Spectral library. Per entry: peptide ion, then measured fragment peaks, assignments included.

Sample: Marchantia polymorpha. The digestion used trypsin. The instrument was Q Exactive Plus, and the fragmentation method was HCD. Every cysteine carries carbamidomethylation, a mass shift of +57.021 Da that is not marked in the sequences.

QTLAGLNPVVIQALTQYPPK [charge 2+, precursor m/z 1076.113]
101.071:0.10 a1
200.139:0.13 internal-LN-CO
212.103:0.14 b2-H2O
228.134:0.16 internal-LN
230.113:0.25 b2
244.165:0.09 y2
311.170:0.10 internal-NPV
325.186:0.22 b3-H2O
326.172:0.16 b3-NH3
341.218:0.78 y3
343.197:0.20 b3
396.224:0.11 b4-H2O
397.205:0.21 b4-NH3
414.235:0.13 b4
454.230:0.41 b5-NH3
471.255:0.14 b5
504.283:0.11 y4
566.330:0.20 b6-H2O
567.311:0.13 b6-NH3
584.338:0.09 b6
663.349:0.10
680.367:0.16 b7-H2O
681.360:0.20 b7-NH3
698.377:0.16 b7
702.344:0.12
733.385:0.11 y6
766.344:0.21
846.464:0.12 y7
917.500:0.13 y8
950.559:0.09
1045.568:0.22 y9
1067.114:0.26 p-H2O²⁺
1113.618:0.16
1158.651:0.32 y10
1257.719:0.26 y11
1453.841:1.00 y13
1567.876:0.35 y14
1568.858:0.17
1737.946:0.14
1738.974:0.09
Certainty: 0.99

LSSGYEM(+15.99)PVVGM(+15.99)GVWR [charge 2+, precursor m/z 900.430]
110.071:0.07
120.081:0.11
129.102:0.42
136.075:0.24 imm(Y)
147.113:0.10
175.119:0.16 y1
183.149:0.08
201.123:0.07 b2
211.143:0.09
277.085:0.11 internal-EM(+15.99)
361.196:0.09 y2
480.244:0.10
517.290:0.11 y4
526.329:0.12
574.306:0.07
582.326:0.11
657.348:0.13 y6-CH4SO
720.308:0.08
721.341:0.39 y6
728.431:0.11
756.409:0.06 y7-CH4SO
769.367:0.09
784.308:0.10 b7
820.410:0.26 y7
836.421:0.09
868.416:0.37
890.908:0.09
891.415:0.12 p-H2O²⁺
894.436:0.07
952.536:0.42 y9-CH4SO
1016.533:1.00 y9
1051.656:0.11
1099.576:0.16 y10-CH4SO
1147.595:0.06
1163.564:0.21 y10
1164.583:0.09
1228.616:0.14 y11-CH4SO
1280.586:0.07
1292.614:0.14 y11
1646.781:0.10
Certainty: 0.99